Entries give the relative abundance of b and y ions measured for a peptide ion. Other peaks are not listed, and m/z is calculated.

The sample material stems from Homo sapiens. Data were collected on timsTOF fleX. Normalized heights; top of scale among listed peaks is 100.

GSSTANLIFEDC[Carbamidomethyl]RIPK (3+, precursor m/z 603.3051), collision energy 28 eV
726.333	46	b13++
831.401	39	b15++
832.427	100	y14++
917.451	86	y7
1064.519	54	y8

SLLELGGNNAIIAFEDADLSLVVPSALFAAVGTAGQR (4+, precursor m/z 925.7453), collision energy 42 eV
830.448	50	y9
969.500	17	b10
977.516	100	y10
1082.584	40	b11
1090.600	20	y11
1195.668	20	b12
1401.755	18	y28++

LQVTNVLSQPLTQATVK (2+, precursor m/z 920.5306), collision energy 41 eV
855.493	4	b8
857.509	17	y8
983.552	100	b9
985.568	97	y9
1072.600	56	y10
1080.605	7	b10
1185.684	26	y11

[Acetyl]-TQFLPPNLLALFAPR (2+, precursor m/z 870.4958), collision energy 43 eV
900.567	65	y8
953.509	20	b8
1066.593	85	b9
1111.662	19	y10
1208.715	100	y11

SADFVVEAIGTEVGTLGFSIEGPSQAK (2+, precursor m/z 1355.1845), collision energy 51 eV
819.388	29	b8
916.473	24	y9
932.472	93	b9
989.494	69	b10
1063.542	69	y10
1090.542	100	b11
1120.563	48	y11

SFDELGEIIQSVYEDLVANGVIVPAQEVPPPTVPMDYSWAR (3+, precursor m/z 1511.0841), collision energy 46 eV
891.409	93	b8
928.398	42	y7
1004.494	83	b9
1020.996	100	y18++
1025.451	95	y8
1070.530	85	y19++
1127.072	55	y20++

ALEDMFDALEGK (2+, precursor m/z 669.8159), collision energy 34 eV
429.198	99	b4
779.393	49	y7
893.371	72	b8
910.434	83	y8
1025.461	100	y9
1154.503	14	y10

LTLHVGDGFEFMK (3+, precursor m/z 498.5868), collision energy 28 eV
425.222	52	y3
758.354	75	y6
873.381	55	y7
930.403	100	y8
1029.471	77	y9
1166.530	62	y10

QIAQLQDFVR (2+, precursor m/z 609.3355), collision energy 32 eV
777.425	16	y6
905.484	34	y7
944.484	22	b8
976.521	100	y8
1089.605	34	y9

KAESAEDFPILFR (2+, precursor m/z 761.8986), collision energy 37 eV
878.389	71	b8
907.504	78	y7
1036.546	71	y8
1088.526	100	b10
1194.615	76	y10
1201.610	89	b11

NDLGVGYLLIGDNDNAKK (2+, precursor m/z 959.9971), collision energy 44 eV
804.385	20	y7
861.406	18	y8
974.490	100	y9
1058.588	18	b10
1087.574	54	y10

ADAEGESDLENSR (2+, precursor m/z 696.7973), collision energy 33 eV
820.380	35	y7
888.358	9	b9
949.422	50	y8
1006.444	100	y9
1017.401	37	b10
1135.486	68	y10
1206.523	10	y11

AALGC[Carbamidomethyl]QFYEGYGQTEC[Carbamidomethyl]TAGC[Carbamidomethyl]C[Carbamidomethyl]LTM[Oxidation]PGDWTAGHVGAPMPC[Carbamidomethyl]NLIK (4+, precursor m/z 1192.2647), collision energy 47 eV
876.440	49	y16++
911.408	44	b8
1010.990	100	y19++
1040.451	54	b9
1084.508	18	y20++
1135.032	80	y21++
1191.574	79	y22++

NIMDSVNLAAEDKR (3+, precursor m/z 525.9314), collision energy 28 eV
689.358	34	y6
701.338	32	b13++
887.429	43	b8
916.485	100	y8
1102.585	48	y10